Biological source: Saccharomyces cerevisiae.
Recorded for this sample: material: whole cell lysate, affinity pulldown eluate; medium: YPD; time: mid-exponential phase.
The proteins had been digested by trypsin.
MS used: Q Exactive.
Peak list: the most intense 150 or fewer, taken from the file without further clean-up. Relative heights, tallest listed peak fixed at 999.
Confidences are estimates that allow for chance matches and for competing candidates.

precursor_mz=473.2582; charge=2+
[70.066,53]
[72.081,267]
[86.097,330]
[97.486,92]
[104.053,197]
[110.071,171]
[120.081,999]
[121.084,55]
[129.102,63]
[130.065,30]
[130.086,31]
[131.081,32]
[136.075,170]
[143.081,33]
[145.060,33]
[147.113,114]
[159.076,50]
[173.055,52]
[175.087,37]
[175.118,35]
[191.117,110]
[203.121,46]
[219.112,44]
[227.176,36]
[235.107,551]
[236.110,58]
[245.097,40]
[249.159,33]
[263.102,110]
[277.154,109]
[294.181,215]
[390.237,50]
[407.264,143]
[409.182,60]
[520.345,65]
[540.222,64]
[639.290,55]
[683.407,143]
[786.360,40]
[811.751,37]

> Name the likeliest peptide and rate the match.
{"DFYLLFK": 0.99}

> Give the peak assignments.
86.097 (immonium L/I), 120.081 (immonium F), 121.084 (immonium F isotope), 129.102 (y1-H2O), 130.086 (y1-NH3), 136.075 (immonium Y), 147.113 (y1), 227.176 (internal-LL), 235.107 (a2), 236.110 (a2 isotope), 263.102 (b2), 277.154 (y2-NH3), 294.181 (y2), 390.237 (y3-NH3), 407.264 (y3), 520.345 (y4), 683.407 (y5)